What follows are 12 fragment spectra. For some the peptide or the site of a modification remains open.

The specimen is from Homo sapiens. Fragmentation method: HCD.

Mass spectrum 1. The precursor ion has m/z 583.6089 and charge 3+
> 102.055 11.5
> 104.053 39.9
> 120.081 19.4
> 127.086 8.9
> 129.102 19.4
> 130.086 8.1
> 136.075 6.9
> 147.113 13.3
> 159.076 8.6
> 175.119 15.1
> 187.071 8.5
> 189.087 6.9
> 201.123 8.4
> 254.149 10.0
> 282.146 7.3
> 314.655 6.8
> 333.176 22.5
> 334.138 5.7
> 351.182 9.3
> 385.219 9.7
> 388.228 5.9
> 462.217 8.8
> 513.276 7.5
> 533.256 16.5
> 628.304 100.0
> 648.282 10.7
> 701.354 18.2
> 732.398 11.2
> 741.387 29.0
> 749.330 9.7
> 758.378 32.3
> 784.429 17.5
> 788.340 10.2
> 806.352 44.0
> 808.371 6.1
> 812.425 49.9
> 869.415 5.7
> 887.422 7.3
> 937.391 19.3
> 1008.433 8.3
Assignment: RVEQDLAMGTDAEGEK
Certainty: 99%
PTMs: none; Theoretical neutral mass: 1747.8047 Da; Error: +0.1 ppm; Explained intensity: 75%; Bonds covered: 12 of 15
Assignments:
> 102.055 11.5 "imm. E"
> 104.053 39.9 "imm. M"
> 120.081 19.4 "b2-17^2+"
> 127.086 8.9 "?"
> 129.102 19.4 "y1-18"
> 130.086 8.1 "y1-17"
> 136.075 6.9 "?"
> 147.113 13.3 "y1"
> 159.076 8.6 "int. GT"
> 175.119 15.1 "?"
> 187.071 8.5 "int. DA"
> 189.087 6.9 "?"
> 201.123 8.4 "?"
> 254.149 10.0 "?"
> 282.146 7.3 "?"
> 314.655 6.8 "b5^2+"
> 333.176 22.5 "y3"
> 334.138 5.7 "?"
> 351.182 9.3 "?"
> 385.219 9.7 "b3"
> 388.228 5.9 "?"
> 462.217 8.8 "y4"
> 513.276 7.5 "b4"
> 533.256 16.5 "y5"
> 628.304 100.0 "b5"
> 648.282 10.7 "y6"
> 701.354 18.2 "?"
> 732.398 11.2 "?"
> 741.387 29.0 "b6"
> 749.330 9.7 "y7"
> 758.378 32.3 "?"
> 784.429 17.5 "a7"
> 788.340 10.2 "y8-18"
> 806.352 44.0 "y8"
> 808.371 6.1 "?"
> 812.425 49.9 "b7"
> 869.415 5.7 "?"
> 887.422 7.3 "?"
> 937.391 19.3 "y9"
> 1008.433 8.3 "y10"

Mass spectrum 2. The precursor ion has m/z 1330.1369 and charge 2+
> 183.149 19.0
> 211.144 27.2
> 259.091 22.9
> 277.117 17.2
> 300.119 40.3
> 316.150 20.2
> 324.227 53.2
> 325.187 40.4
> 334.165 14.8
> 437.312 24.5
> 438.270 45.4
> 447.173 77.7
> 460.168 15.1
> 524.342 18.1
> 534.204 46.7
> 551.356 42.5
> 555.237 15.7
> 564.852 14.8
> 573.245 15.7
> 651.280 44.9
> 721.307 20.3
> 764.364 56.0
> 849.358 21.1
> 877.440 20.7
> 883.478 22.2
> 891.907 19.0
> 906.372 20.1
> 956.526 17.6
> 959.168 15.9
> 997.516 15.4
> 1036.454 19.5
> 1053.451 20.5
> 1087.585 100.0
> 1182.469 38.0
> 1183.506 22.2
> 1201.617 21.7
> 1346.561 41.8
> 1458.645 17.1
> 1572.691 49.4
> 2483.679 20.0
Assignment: IDQSEFEGFEYINPLLLSTEESV
Certainty: 90%
PTMs: none; Theoretical neutral mass: 2658.2589 Da; Error: +0.1 ppm; Explained intensity: 60%; Bonds covered: 10 of 22
Assignments:
> 183.149 19.0 "?"
> 211.144 27.2 "?"
> 259.091 22.9 "?"
> 277.117 17.2 "?"
> 300.119 40.3 "?"
> 316.150 20.2 "y3-18"
> 324.227 53.2 "int. PLL"
> 325.187 40.4 "int. INP"
> 334.165 14.8 "y3"
> 437.312 24.5 "int. PLLL"
> 438.270 45.4 "int. INPL"
> 447.173 77.7 "int. STEE"
> 460.168 15.1 "int. DQSE"
> 524.342 18.1 "int. PLLLS"
> 534.204 46.7 "?"
> 551.356 42.5 "?"
> 555.237 15.7 "b5-18"
> 564.852 14.8 "?"
> 573.245 15.7 "b5"
> 651.280 44.9 "y6"
> 721.307 20.3 "?"
> 764.364 56.0 "y7"
> 849.358 21.1 "b7"
> 877.440 20.7 "y8"
> 883.478 22.2 "?"
> 891.907 19.0 "?"
> 906.372 20.1 "b8"
> 956.526 17.6 "?"
> 959.168 15.9 "?"
> 997.516 15.4 "?"
> 1036.454 19.5 "?"
> 1053.451 20.5 "b9"
> 1087.585 100.0 "y10"
> 1182.469 38.0 "?"
> 1183.506 22.2 "?"
> 1201.617 21.7 "y11"
> 1346.561 41.8 "?"
> 1458.645 17.1 "b12"
> 1572.691 49.4 "b13"
> 2483.679 20.0 "?"

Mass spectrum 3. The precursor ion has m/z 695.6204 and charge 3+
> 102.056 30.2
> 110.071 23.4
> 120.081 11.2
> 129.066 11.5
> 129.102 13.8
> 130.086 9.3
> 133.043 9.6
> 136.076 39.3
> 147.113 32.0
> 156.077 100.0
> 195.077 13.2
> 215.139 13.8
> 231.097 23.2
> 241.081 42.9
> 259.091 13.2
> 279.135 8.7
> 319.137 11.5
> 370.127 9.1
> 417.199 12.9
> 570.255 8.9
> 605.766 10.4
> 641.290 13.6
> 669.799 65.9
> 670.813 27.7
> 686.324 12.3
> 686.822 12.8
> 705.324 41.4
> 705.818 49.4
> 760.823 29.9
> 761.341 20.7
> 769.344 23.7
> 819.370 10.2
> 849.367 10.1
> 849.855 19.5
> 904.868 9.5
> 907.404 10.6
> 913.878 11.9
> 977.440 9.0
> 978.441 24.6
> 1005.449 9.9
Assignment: EEEC[+57.0215]QAGAAEMREQFYH
Certainty: 99%
PTMs: carbamidomethylation on C4; Theoretical neutral mass: 2083.8364 Da; Error: +1.4 ppm; Explained intensity: 64%; Bonds covered: 10 of 16
Assignments:
> 102.056 30.2 "a1"
> 110.071 23.4 "imm. H"
> 120.081 11.2 "imm. F"
> 129.066 11.5 "int. AG"
> 129.102 13.8 "?"
> 130.086 9.3 "?"
> 133.043 9.6 "imm. C(cam)"
> 136.076 39.3 "imm. Y"
> 147.113 32.0 "?"
> 156.077 100.0 "y1"
> 195.077 13.2 "?"
> 215.139 13.8 "?"
> 231.097 23.2 "a2"
> 241.081 42.9 "b2-18"
> 259.091 13.2 "b2"
> 279.135 8.7 "?"
> 319.137 11.5 "y2"
> 370.127 9.1 "b3-18"
> 417.199 12.9 "?"
> 570.255 8.9 "y8^2+"
> 605.766 10.4 "y9^2+"
> 641.290 13.6 "y10^2+"
> 669.799 65.9 "y11^2+"
> 670.813 27.7 "?"
> 686.324 12.3 "?"
> 686.822 12.8 "?"
> 705.324 41.4 "y12^2+"
> 705.818 49.4 "?"
> 760.823 29.9 "y13-17^2+"
> 761.341 20.7 "?"
> 769.344 23.7 "y13^2+"
> 819.370 10.2 "?"
> 849.367 10.1 "y14^2+"
> 849.855 19.5 "?"
> 904.868 9.5 "y15-18^2+"
> 907.404 10.6 "?"
> 913.878 11.9 "y15^2+"
> 977.440 9.0 "?"
> 978.441 24.6 "?"
> 1005.449 9.9 "?"

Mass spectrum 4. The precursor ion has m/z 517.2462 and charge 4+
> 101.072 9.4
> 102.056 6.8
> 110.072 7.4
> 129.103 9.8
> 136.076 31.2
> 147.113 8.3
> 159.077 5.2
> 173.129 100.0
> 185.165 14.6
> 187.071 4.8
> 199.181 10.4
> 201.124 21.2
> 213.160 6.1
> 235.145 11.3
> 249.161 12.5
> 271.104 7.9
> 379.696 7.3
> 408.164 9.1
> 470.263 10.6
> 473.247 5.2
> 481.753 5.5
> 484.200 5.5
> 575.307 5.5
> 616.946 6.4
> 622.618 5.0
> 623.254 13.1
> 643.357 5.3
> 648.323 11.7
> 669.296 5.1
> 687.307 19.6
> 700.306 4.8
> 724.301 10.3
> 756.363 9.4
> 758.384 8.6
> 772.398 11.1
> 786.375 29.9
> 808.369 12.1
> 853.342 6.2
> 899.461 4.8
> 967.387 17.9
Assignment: TVETRDGQVINETSQHHD
Certainty: 90%
PTMs: none; Theoretical neutral mass: 2064.9461 Da; Error: +4.6 ppm; Explained intensity: 48%; Bonds covered: 7 of 17
Assignments:
> 101.072 9.4 "imm. Q"
> 102.056 6.8 "imm. E"
> 110.072 7.4 "imm. H"
> 129.103 9.8 "?"
> 136.076 31.2 "?"
> 147.113 8.3 "?"
> 159.077 5.2 "?"
> 173.129 100.0 "a2"
> 185.165 14.6 "int. VI-28"
> 187.071 4.8 "?"
> 199.181 10.4 "?"
> 201.124 21.2 "b2"
> 213.160 6.1 "int. VI"
> 235.145 11.3 "?"
> 249.161 12.5 "?"
> 271.104 7.9 "y2"
> 379.696 7.3 "?"
> 408.164 9.1 "y3"
> 470.263 10.6 "?"
> 473.247 5.2 "?"
> 481.753 5.5 "?"
> 484.200 5.5 "y8^2+"
> 575.307 5.5 "?"
> 616.946 6.4 "?"
> 622.618 5.0 "y16^3+"
> 623.254 13.1 "y5"
> 643.357 5.3 "?"
> 648.323 11.7 "?"
> 669.296 5.1 "?"
> 687.307 19.6 "?"
> 700.306 4.8 "?"
> 724.301 10.3 "y6"
> 756.363 9.4 "?"
> 758.384 8.6 "?"
> 772.398 11.1 "?"
> 786.375 29.9 "?"
> 808.369 12.1 "?"
> 853.342 6.2 "y7"
> 899.461 4.8 "?"
> 967.387 17.9 "y8"

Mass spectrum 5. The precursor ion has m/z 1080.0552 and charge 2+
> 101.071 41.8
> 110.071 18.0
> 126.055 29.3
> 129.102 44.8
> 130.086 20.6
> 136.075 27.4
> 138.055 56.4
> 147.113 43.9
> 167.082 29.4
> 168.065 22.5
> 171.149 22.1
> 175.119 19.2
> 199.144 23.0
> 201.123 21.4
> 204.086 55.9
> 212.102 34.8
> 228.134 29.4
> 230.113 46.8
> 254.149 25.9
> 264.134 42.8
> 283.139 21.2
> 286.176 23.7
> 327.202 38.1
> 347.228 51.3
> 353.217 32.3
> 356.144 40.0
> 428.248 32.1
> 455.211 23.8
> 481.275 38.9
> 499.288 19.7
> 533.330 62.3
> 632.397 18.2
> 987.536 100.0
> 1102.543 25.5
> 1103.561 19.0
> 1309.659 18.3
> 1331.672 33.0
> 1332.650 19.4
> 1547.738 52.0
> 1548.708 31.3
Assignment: VVQTALSETQDPEEVSVTVK
Certainty: 99%
PTMs: none; Theoretical neutral mass: 2158.1005 Da; Error: -2.2 ppm; Explained intensity: 64%; Bonds covered: 11 of 19
Assignments:
> 101.071 41.8 "imm. Q"
> 110.071 18.0 "?"
> 126.055 29.3 "?"
> 129.102 44.8 "y1-18"
> 130.086 20.6 "y1-17"
> 136.075 27.4 "?"
> 138.055 56.4 "?"
> 147.113 43.9 "y1"
> 167.082 29.4 "?"
> 168.065 22.5 "?"
> 171.149 22.1 "a2"
> 175.119 19.2 "?"
> 199.144 23.0 "b2"
> 201.123 21.4 "int. LS"
> 204.086 55.9 "?"
> 212.102 34.8 "int. QT-18"
> 228.134 29.4 "int. VQ"
> 230.113 46.8 "int. QT"
> 254.149 25.9 "?"
> 264.134 42.8 "?"
> 283.139 21.2 "?"
> 286.176 23.7 "int. TAL"
> 327.202 38.1 "b3"
> 347.228 51.3 "y3"
> 353.217 32.3 "?"
> 356.144 40.0 "int. PEE"
> 428.248 32.1 "b4"
> 455.211 23.8 "int. PEEV"
> 481.275 38.9 "b5-18"
> 499.288 19.7 "b5"
> 533.330 62.3 "y5"
> 632.397 18.2 "y6"
> 987.536 100.0 "y9"
> 1102.543 25.5 "?"
> 1103.561 19.0 "?"
> 1309.659 18.3 "?"
> 1331.672 33.0 "y12"
> 1332.650 19.4 "?"
> 1547.738 52.0 "y14"
> 1548.708 31.3 "?"

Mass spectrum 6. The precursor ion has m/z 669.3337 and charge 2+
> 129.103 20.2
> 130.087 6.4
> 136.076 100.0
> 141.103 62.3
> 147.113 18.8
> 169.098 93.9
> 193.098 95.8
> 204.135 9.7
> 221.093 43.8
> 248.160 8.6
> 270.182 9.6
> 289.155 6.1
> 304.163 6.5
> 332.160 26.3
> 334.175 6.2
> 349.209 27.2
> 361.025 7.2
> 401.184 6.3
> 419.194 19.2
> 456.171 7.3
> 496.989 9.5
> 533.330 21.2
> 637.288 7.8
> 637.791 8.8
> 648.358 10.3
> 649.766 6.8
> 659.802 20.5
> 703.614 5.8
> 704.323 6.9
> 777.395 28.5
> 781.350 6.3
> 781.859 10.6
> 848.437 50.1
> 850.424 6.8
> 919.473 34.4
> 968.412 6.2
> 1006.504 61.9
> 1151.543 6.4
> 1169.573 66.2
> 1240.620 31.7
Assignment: PAYSAAEDALTTK
Certainty: 99%
PTMs: none; Theoretical neutral mass: 1336.6511 Da; Error: +1.3 ppm; Explained intensity: 71%; Bonds covered: 11 of 12
Assignments:
> 129.103 20.2 "y1-18"
> 130.087 6.4 "y1-17"
> 136.076 100.0 "imm. Y"
> 141.103 62.3 "a2"
> 147.113 18.8 "y1"
> 169.098 93.9 "b2"
> 193.098 95.8 "?"
> 204.135 9.7 "?"
> 221.093 43.8 "?"
> 248.160 8.6 "y2"
> 270.182 9.6 "?"
> 289.155 6.1 "?"
> 304.163 6.5 "a3"
> 332.160 26.3 "b3"
> 334.175 6.2 "?"
> 349.209 27.2 "y3"
> 361.025 7.2 "?"
> 401.184 6.3 "b4-18"
> 419.194 19.2 "b4"
> 456.171 7.3 "?"
> 496.989 9.5 "?"
> 533.330 21.2 "y5"
> 637.288 7.8 "?"
> 637.791 8.8 "?"
> 648.358 10.3 "y6"
> 649.766 6.8 "?"
> 659.802 20.5 "?"
> 703.614 5.8 "?"
> 704.323 6.9 "?"
> 777.395 28.5 "y7"
> 781.350 6.3 "?"
> 781.859 10.6 "?"
> 848.437 50.1 "y8"
> 850.424 6.8 "?"
> 919.473 34.4 "y9"
> 968.412 6.2 "?"
> 1006.504 61.9 "y10"
> 1151.543 6.4 "?"
> 1169.573 66.2 "y11"
> 1240.620 31.7 "y12"

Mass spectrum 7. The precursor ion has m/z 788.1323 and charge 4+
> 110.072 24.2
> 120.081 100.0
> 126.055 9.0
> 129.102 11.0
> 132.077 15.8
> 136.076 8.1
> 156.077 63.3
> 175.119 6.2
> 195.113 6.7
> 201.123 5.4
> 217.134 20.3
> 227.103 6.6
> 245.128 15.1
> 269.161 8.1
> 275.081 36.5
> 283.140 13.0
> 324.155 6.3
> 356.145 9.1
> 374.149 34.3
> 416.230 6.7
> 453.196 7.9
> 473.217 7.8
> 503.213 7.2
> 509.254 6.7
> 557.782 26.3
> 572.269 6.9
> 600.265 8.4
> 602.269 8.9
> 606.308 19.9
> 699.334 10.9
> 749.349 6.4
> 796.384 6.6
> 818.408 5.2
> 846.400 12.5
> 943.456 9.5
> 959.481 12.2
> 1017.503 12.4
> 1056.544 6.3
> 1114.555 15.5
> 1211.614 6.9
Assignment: NC[+57.0215]VVELNFGQKEEPFFPPPEEFVFIH
Certainty: 90%
PTMs: carbamidomethylation on C2; Theoretical neutral mass: 3148.5004 Da; Error: -0.1 ppm; Explained intensity: 78%; Bonds covered: 9 of 25
Assignments:
> 110.072 24.2 "imm. H"
> 120.081 100.0 "imm. F"
> 126.055 9.0 "?"
> 129.102 11.0 "?"
> 132.077 15.8 "?"
> 136.076 8.1 "?"
> 156.077 63.3 "y1"
> 175.119 6.2 "?"
> 195.113 6.7 "int. PP"
> 201.123 5.4 "?"
> 217.134 20.3 "int. PF-28"
> 227.103 6.6 "int. EP"
> 245.128 15.1 "int. PF"
> 269.161 8.1 "y2"
> 275.081 36.5 "b2"
> 283.140 13.0 "?"
> 324.155 6.3 "int. PPE"
> 356.145 9.1 "int. EEP"
> 374.149 34.3 "b3"
> 416.230 6.7 "y3"
> 453.196 7.9 "int. PPEE"
> 473.217 7.8 "b4"
> 503.213 7.2 "int. EEPF"
> 509.254 6.7 "y8^2+"
> 557.782 26.3 "y9^2+"
> 572.269 6.9 "?"
> 600.265 8.4 "int. PPEEF"
> 602.269 8.9 "?"
> 606.308 19.9 "y10^2+"
> 699.334 10.9 "int. PPEEFV"
> 749.349 6.4 "int. PEEFVF"
> 796.384 6.6 "?"
> 818.408 5.2 "?"
> 846.400 12.5 "?"
> 943.456 9.5 "?"
> 959.481 12.2 "?"
> 1017.503 12.4 "y8"
> 1056.544 6.3 "?"
> 1114.555 15.5 "y9"
> 1211.614 6.9 "y10"

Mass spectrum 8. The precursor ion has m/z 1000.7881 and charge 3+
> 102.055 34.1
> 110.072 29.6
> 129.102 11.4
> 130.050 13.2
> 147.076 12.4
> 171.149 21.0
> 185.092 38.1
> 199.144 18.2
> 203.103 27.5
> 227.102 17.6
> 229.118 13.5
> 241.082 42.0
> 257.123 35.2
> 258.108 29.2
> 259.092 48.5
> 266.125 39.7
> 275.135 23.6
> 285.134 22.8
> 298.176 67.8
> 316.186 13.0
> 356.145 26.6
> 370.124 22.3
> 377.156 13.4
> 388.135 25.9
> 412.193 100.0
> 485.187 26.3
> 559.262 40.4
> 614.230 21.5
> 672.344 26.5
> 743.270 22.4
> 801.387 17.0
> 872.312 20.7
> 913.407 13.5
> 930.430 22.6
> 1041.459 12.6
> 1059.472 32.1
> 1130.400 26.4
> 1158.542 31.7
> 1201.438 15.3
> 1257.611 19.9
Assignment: TTIPEEEEEEEEAAGVVVEEELFHQQ
Certainty: 90%
PTMs: none; Theoretical neutral mass: 2999.3408 Da; Error: +0.6 ppm; Explained intensity: 92%; Bonds covered: 12 of 25
Assignments:
> 102.055 34.1 "imm. E"
> 110.072 29.6 "imm. H"
> 129.102 11.4 "?"
> 130.050 13.2 "y1-17"
> 147.076 12.4 "y1"
> 171.149 21.0 "int. VV-28"
> 185.092 38.1 "b2-18"
> 199.144 18.2 "int. VV"
> 203.103 27.5 "b2"
> 227.102 17.6 "int. PE"
> 229.118 13.5 "int. VE"
> 241.082 42.0 "int. EE-18"
> 257.123 35.2 "y2-18"
> 258.108 29.2 "y2-17"
> 259.092 48.5 "int. EE"
> 266.125 39.7 "int. HQ"
> 275.135 23.6 "y2"
> 285.134 22.8 "int. FH"
> 298.176 67.8 "b3-18"
> 316.186 13.0 "b3"
> 356.145 26.6 "int. PEE"
> 370.124 22.3 "int. EEE-18"
> 377.156 13.4 "?"
> 388.135 25.9 "int. EEE"
> 412.193 100.0 "y3"
> 485.187 26.3 "int. PEEE"
> 559.262 40.4 "y4"
> 614.230 21.5 "int. PEEEE"
> 672.344 26.5 "y5"
> 743.270 22.4 "int. PEEEEE"
> 801.387 17.0 "y6"
> 872.312 20.7 "?"
> 913.407 13.5 "y7-17"
> 930.430 22.6 "y7"
> 1041.459 12.6 "y8-18"
> 1059.472 32.1 "y8"
> 1130.400 26.4 "?"
> 1158.542 31.7 "y9"
> 1201.438 15.3 "?"
> 1257.611 19.9 "y10"

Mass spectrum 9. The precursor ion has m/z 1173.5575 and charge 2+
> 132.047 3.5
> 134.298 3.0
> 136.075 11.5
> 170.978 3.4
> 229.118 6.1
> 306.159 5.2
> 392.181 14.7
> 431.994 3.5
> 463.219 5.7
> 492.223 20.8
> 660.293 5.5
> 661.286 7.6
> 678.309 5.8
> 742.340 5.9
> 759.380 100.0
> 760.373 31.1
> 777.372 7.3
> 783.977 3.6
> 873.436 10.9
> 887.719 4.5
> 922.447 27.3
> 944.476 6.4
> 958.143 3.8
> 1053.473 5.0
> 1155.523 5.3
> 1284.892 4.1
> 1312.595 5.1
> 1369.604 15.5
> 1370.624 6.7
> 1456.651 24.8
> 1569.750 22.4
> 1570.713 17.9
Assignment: DLYANTVLSGGTTMYPGIADRM
Certainty: 99%
PTMs: none; Theoretical neutral mass: 2345.1032 Da; Error: -1.2 ppm; Explained intensity: 80%; Bonds covered: 13 of 21
Assignments:
> 132.047 3.5 "y1-18"
> 134.298 3.0 "?"
> 136.075 11.5 "imm. Y"
> 170.978 3.4 "?"
> 229.118 6.1 "b2"
> 306.159 5.2 "y2"
> 392.181 14.7 "b3"
> 431.994 3.5 "?"
> 463.219 5.7 "b4"
> 492.223 20.8 "y4"
> 660.293 5.5 "b6-18"
> 661.286 7.6 "b6-17"
> 678.309 5.8 "b6"
> 742.340 5.9 "?"
> 759.380 100.0 "y7"
> 760.373 31.1 "?"
> 777.372 7.3 "b7"
> 783.977 3.6 "?"
> 873.436 10.9 "b8-17"
> 887.719 4.5 "?"
> 922.447 27.3 "y8"
> 944.476 6.4 "?"
> 958.143 3.8 "?"
> 1053.473 5.0 "y9"
> 1155.523 5.3 "?"
> 1284.892 4.1 "?"
> 1312.595 5.1 "y12"
> 1369.604 15.5 "y13"
> 1370.624 6.7 "?"
> 1456.651 24.8 "y14"
> 1569.750 22.4 "y15"
> 1570.713 17.9 "b15-17"

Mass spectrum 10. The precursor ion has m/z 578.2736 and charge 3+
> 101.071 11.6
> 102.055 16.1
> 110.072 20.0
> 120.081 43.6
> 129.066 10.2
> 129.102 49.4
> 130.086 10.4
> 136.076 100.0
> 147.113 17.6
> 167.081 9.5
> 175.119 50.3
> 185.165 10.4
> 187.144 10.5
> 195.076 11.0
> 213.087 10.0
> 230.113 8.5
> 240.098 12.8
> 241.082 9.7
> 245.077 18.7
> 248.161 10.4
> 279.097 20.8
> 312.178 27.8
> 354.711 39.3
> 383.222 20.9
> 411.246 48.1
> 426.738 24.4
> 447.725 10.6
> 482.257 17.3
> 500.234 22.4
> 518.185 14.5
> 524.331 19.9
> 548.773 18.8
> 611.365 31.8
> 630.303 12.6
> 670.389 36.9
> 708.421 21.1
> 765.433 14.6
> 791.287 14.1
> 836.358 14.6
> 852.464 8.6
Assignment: SKQ[+0.9840]EYDESGPSIVHR
Certainty: 70%
Competing matches: SKQEYDESGPSIVHR picked at isotope +1 20%
Assignments (top candidate):
> 101.071 11.6 "?"
> 102.055 16.1 "imm. E"
> 110.072 20.0 "imm. H"
> 120.081 43.6 "?"
> 129.066 10.2 "?"
> 129.102 49.4 "?"
> 130.086 10.4 "?"
> 136.076 100.0 "imm. Y"
> 147.113 17.6 "?"
> 167.081 9.5 "?"
> 175.119 50.3 "y1"
> 185.165 10.4 "?"
> 187.144 10.5 "?"
> 195.076 11.0 "?"
> 213.087 10.0 "?"
> 230.113 8.5 "?"
> 240.098 12.8 "?"
> 241.082 9.7 "?"
> 245.077 18.7 "int. DE"
> 248.161 10.4 "?"
> 279.097 20.8 "int. YD"
> 312.178 27.8 "y2"
> 354.711 39.3 "y6^2+"
> 383.222 20.9 "y7^2+"
> 411.246 48.1 "y3"
> 426.738 24.4 "y8^2+"
> 447.725 10.6 "?"
> 482.257 17.3 "y9-18^2+"
> 500.234 22.4 "?"
> 518.185 14.5 "?"
> 524.331 19.9 "y4"
> 548.773 18.8 "y10^2+"
> 611.365 31.8 "y5"
> 630.303 12.6 "y11^2+"
> 670.389 36.9 "?"
> 708.421 21.1 "y6"
> 765.433 14.6 "y7"
> 791.287 14.1 "?"
> 836.358 14.6 "?"
> 852.464 8.6 "y8"

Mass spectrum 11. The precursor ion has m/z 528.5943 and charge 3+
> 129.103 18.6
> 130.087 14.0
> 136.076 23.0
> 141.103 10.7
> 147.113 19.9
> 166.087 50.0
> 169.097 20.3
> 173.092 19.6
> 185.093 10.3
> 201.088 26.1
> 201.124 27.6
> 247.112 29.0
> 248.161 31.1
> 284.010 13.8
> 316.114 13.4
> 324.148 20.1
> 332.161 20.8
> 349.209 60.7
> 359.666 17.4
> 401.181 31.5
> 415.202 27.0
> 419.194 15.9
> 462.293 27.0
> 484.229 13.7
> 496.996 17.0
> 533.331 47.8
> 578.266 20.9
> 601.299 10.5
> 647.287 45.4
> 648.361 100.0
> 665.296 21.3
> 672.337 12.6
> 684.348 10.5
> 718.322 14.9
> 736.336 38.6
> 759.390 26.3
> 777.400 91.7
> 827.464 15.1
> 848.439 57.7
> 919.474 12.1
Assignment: VM[+15.9949]PAYSAAEDALTTK
Certainty: 99%
PTMs: oxidation on M2; Theoretical neutral mass: 1582.7549 Da; Error: +3.9 ppm; Explained intensity: 79%; Bonds covered: 12 of 14
Assignments:
> 129.103 18.6 "y1-18"
> 130.087 14.0 "y1-17"
> 136.076 23.0 "imm. Y"
> 141.103 10.7 "int. PA-28"
> 147.113 19.9 "y1"
> 166.087 50.0 "?"
> 169.097 20.3 "int. PA"
> 173.092 19.6 "int. AE-28"
> 185.093 10.3 "?"
> 201.088 26.1 "int. AE"
> 201.124 27.6 "?"
> 247.112 29.0 "b2"
> 248.161 31.1 "y2"
> 284.010 13.8 "?"
> 316.114 13.4 "int. AED"
> 324.148 20.1 "?"
> 332.161 20.8 "int. PAY"
> 349.209 60.7 "y3"
> 359.666 17.4 "?"
> 401.181 31.5 "?"
> 415.202 27.0 "b4"
> 419.194 15.9 "int. PAYS"
> 462.293 27.0 "y4"
> 484.229 13.7 "?"
> 496.996 17.0 "?"
> 533.331 47.8 "y5"
> 578.266 20.9 "b5"
> 601.299 10.5 "b6-64"
> 647.287 45.4 "b6-18"
> 648.361 100.0 "y6"
> 665.296 21.3 "b6"
> 672.337 12.6 "b7-64"
> 684.348 10.5 "?"
> 718.322 14.9 "b7-18"
> 736.336 38.6 "b7"
> 759.390 26.3 "y7-18"
> 777.400 91.7 "y7"
> 827.464 15.1 "?"
> 848.439 57.7 "y8"
> 919.474 12.1 "y9"

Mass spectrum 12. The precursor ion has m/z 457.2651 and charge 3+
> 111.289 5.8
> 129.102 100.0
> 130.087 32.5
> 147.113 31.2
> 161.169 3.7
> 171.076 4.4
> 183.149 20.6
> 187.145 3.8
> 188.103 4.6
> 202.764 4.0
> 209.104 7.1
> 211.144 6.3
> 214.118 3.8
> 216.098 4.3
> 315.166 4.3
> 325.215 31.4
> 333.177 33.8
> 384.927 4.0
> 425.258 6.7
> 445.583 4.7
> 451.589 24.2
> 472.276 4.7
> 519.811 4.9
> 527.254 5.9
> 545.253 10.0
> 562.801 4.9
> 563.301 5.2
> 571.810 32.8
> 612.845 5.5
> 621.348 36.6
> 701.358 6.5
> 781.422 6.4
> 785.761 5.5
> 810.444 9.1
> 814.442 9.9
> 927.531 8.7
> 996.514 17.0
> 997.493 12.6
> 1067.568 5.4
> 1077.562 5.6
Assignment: KVNTLIRPDGEK
Certainty: 99%
PTMs: none; Theoretical neutral mass: 1368.7725 Da; Error: +0.7 ppm; Explained intensity: 69%; Bonds covered: 8 of 11
Assignments:
> 111.289 5.8 "?"
> 129.102 100.0 "y1-18"
> 130.087 32.5 "y1-17"
> 147.113 31.2 "y1"
> 161.169 3.7 "?"
> 171.076 4.4 "?"
> 183.149 20.6 "?"
> 187.145 3.8 "?"
> 188.103 4.6 "int. NT-28"
> 202.764 4.0 "?"
> 209.104 7.1 "?"
> 211.144 6.3 "b2-17"
> 214.118 3.8 "int. VN"
> 216.098 4.3 "int. NT"
> 315.166 4.3 "y3-18"
> 325.215 31.4 "?"
> 333.177 33.8 "y3"
> 384.927 4.0 "?"
> 425.258 6.7 "b4-18"
> 445.583 4.7 "?"
> 451.589 24.2 "precursor-17^3+"
> 472.276 4.7 "?"
> 519.811 4.9 "?"
> 527.254 5.9 "y5-18"
> 545.253 10.0 "y5"
> 562.801 4.9 "y10-18^2+"
> 563.301 5.2 "y10-17^2+"
> 571.810 32.8 "y10^2+"
> 612.845 5.5 "?"
> 621.348 36.6 "y11^2+"
> 701.358 6.5 "y6"
> 781.422 6.4 "?"
> 785.761 5.5 "?"
> 810.444 9.1 "?"
> 814.442 9.9 "y7"
> 927.531 8.7 "y8"
> 996.514 17.0 "?"
> 997.493 12.6 "?"
> 1067.568 5.4 "?"
> 1077.562 5.6 "?"